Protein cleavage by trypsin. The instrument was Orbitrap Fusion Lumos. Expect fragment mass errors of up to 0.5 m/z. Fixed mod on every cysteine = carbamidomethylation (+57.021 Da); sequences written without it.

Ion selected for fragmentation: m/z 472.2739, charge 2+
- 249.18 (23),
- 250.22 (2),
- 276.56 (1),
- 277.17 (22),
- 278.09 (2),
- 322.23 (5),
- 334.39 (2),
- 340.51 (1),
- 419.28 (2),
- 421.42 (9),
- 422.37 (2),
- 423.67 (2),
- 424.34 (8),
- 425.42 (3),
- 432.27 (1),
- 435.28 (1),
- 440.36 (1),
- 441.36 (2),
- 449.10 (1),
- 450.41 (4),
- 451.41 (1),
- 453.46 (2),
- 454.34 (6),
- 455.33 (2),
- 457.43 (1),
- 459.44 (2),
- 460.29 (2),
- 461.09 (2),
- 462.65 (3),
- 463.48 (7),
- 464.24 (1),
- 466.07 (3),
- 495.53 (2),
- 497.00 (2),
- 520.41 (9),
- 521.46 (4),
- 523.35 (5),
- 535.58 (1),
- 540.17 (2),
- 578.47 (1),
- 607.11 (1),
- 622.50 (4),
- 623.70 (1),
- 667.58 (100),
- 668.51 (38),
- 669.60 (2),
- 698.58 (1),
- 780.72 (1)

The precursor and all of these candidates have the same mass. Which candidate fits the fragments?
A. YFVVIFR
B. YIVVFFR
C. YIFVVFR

C = YIFVVFR.

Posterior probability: 99%
Matched peaks: a2 249.18, b2 277.17, y2 322.23, y5 2+ 334.39, y3 421.42, y3 isotope 422.37, b3 424.34, precursor-H2O 2+ 463.48, y4 520.41, y4 isotope 521.46, b4 523.35, b5 622.50, b5 isotope 623.70, y5 667.58, y5 isotope 668.51